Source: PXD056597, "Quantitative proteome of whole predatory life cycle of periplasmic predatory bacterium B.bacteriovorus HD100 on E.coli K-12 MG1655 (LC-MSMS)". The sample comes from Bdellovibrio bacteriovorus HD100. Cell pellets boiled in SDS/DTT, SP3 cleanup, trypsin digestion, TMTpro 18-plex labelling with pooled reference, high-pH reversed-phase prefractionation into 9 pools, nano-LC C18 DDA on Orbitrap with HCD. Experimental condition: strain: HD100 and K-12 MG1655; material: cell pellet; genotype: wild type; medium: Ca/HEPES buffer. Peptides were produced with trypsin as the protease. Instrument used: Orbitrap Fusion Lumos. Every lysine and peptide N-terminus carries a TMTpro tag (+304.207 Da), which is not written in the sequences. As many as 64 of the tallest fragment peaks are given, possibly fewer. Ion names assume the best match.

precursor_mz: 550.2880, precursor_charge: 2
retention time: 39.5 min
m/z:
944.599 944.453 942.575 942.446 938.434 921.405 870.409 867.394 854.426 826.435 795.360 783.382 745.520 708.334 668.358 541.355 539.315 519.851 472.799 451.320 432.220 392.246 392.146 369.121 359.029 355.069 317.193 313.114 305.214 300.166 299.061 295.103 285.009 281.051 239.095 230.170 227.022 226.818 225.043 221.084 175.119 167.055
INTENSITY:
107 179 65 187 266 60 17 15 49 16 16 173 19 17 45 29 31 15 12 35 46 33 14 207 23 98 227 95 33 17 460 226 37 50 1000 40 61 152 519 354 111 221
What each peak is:
175.119  y1
300.166  y3-NH3
305.214  tag ion
317.193  y3
392.246  b1
432.220  y4
539.315  b2
668.358  b3
708.334  y6
783.382  b4
854.426  b5
Likeliest peptide: SFEDAAR
Match probability: 0.90
PTMs: only the fixed ones
Molecular formula: C41[13C]7H75N11[15N]2O16
Monoisotopic mass: 1098.5630 Da
Precursor error: -1.4 ppm
Bond coverage: 6 of 6
Observed mass: 1098.561 Da